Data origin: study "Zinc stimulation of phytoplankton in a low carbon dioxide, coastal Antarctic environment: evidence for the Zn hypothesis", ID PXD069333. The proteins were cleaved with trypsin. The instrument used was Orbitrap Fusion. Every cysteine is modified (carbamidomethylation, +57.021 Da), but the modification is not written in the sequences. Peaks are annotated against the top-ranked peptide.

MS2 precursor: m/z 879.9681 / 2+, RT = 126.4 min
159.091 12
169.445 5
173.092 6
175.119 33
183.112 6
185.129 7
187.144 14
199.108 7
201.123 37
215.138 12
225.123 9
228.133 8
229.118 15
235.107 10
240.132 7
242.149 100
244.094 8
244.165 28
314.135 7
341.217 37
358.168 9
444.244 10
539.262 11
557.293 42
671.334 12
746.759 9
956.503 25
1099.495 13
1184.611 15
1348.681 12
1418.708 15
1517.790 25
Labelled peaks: 244.165 y2 +PK; 557.293 y5 +PSE; 671.334 y6 +N; 956.503 y9 +TIA; 1184.611 y11 +DI; 1418.708 y13 +AY; 1517.790 y14 +V; 242.149 b2 +LQ; 341.217 b3 +V; 225.123 b2-NH3; 185.129 int(IA); 187.144 int(IT-CO); 201.123 int(DI-CO); 215.138 int(IT); 228.133 int(QV); 229.118 int(DI); 235.107 int(AY); 314.135 int(PSE)
First choice: LQVAYDITIANPSEPK
Confidence: 90%
Mods: none
Bonds covered: 7 of 15
Measured neutral mass: 1757.922 Da